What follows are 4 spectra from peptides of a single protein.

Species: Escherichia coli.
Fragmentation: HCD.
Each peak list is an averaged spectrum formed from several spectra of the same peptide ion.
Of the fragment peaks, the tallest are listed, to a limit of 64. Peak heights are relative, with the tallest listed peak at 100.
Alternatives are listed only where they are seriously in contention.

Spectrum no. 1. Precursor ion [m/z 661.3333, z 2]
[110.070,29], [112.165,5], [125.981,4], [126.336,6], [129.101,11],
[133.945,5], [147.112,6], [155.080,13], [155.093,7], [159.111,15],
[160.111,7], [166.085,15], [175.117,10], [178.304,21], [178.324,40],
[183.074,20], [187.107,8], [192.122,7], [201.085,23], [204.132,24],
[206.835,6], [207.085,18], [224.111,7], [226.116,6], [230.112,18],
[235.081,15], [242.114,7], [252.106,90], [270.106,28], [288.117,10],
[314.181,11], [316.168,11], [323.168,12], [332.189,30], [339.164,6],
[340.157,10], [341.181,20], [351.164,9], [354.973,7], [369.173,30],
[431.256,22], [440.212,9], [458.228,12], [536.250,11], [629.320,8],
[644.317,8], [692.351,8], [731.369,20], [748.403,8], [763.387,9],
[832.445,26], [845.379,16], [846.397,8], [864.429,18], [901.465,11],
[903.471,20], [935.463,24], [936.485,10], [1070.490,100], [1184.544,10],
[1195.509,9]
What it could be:
  EASVATATQV[Dioxidation]QGK, 0.99
Peak labels: y1-18 = 129.101, y1 = 147.112, b2-18 = 183.074, y2-17 = 187.107, b2 = 201.085, y2 = 204.132, b3-18 = 270.106, b3 = 288.117, y3-18 = 314.181, y3 = 332.189, b4-18 = 369.173, b5-18 = 440.212, b5 = 458.228, y6 = 692.351, y7 = 763.387, y8 = 864.429, y9 = 935.463

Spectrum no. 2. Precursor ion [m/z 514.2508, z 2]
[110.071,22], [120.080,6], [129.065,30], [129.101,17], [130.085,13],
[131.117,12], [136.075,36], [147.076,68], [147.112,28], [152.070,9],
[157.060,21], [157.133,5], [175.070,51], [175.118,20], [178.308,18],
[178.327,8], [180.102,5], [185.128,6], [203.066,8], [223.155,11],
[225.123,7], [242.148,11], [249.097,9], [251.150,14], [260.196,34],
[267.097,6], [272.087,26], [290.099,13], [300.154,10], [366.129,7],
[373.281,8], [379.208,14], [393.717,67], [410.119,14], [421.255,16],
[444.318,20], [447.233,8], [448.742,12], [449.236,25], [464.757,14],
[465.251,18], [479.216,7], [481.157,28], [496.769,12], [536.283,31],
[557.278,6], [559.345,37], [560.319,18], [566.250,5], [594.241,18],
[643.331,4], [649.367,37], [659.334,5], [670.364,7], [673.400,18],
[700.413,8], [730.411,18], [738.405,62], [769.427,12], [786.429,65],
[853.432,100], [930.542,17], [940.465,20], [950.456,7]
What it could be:
  SSDY[Oxidation]DAIIK, 0.99
Peak labels: y1-18 = 129.101, y1-17 = 130.085, imm Y = 136.075, a2 = 147.076, y1 = 147.112, b2-18 = 157.060, int(AI-28) = 157.133, b2 = 175.070, int(AI) = 185.128, int(SD) = 203.066, y2 = 260.196, b3-18 = 272.087, b3 = 290.099, int(DAI) = 300.154, int(Y[Oxidation]DA) = 366.129, y3 = 373.281, int(DY[Oxidation]D) = 410.119, y4 = 444.318, int(Y[Oxidation]DAI) = 479.216, int(DY[Oxidation]DA) = 481.157, y5 = 559.345, y6 = 738.405, y7 = 853.432, y8 = 940.465

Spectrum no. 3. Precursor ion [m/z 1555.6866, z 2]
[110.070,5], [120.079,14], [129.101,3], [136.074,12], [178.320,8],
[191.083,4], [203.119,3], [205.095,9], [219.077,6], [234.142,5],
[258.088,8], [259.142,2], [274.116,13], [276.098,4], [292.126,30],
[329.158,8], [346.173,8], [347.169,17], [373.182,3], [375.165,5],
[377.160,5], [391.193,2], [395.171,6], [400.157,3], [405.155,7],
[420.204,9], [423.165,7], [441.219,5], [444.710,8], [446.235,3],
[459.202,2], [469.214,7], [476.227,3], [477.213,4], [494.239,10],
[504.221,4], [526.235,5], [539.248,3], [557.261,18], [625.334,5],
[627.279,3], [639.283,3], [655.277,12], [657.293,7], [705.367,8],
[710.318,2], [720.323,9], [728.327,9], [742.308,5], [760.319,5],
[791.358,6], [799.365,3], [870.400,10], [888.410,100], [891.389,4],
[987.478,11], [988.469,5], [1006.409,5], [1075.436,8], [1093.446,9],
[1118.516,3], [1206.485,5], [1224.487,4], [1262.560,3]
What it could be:
  AFEHTAAYDSM[Oxidation]IANYFGSMVPAYHGESK, 0.85
  AFEHTAAYDSMIANYFGSM[Oxidation]VPAYHGESK, 0.15
Peak labels under the best match: imm H = 110.070, imm F = 120.079, y1-18 = 129.101, imm Y = 136.074, int(SM-28) = 191.083, int(FG) = 205.095, int(SM) = 219.077, y2 = 234.142, int(GSM-18) = 258.088, int(FGS-18) = 274.116, int(GSM) = 276.098, int(FGS) = 292.126, int(GSMV) = 375.165, y4 = 420.204, int(FGSM) = 423.165, int(PAYH) = 469.214, int(PAYHG) = 526.235, y5-18 = 539.248, y5 = 557.261, b6-18 = 639.283, int(PAYHGE) = 655.277, b6 = 657.293, b7-18 = 710.318, y6 = 720.323, b7 = 728.327, y7 = 791.358, y8-18 = 870.400, y8 = 888.410, b8 = 891.389, y9 = 987.478, y9 isotope = 988.469, b9 = 1006.409, b10-18 = 1075.436, b10 = 1093.446, y10 = 1118.516, y12 = 1262.560

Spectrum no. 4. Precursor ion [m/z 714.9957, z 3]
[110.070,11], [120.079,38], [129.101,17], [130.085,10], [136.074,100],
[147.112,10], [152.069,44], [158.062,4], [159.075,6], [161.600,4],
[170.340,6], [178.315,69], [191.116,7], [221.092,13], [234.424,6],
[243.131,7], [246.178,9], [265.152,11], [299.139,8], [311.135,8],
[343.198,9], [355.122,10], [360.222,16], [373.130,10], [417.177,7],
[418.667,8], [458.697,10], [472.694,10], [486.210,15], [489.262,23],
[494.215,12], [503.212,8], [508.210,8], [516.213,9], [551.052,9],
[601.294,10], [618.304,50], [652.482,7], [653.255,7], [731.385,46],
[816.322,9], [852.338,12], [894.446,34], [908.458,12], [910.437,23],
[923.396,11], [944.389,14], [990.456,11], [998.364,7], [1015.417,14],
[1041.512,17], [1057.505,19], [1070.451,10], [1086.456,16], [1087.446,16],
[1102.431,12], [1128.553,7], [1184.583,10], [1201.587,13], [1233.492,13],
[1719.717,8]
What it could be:
  YGENSHQQAAF[Oxidation]YIEENVK, 0.99
Peak labels: imm H = 110.070, imm F = 120.079, y1-18 = 129.101, y1-17 = 130.085, imm Y = 136.074, y1 = 147.112, b2 = 221.092, int(IE) = 243.131, y2 = 246.178, y3-17 = 343.198, int(EEN-18) = 355.122, y3 = 360.222, int(EEN) = 373.130, b8^2 = 472.694, int(IEEN) = 486.210, y4 = 489.262, b9^2 = 508.210, y5 = 618.304, y6 = 731.385, b7 = 816.322, y7 = 894.446, b8 = 944.389, y17^2 = 990.456, b9 = 1015.417, y8 = 1057.505, b10 = 1086.456, b10 isotope = 1087.446, y9 = 1128.553

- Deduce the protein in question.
  Bifunctional purine biosynthesis protein PurH (purH, P15639).

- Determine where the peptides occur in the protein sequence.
  SSDYDAIIK (150-158), AFEHTAAYDSMIANYFGSMVPAYHGESK (179-206), YGENSHQQAAFYIEENVK (228-245), EASVATATQVQGK (246-258).

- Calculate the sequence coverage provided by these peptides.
  That is 68 of 529 residues, so 13%.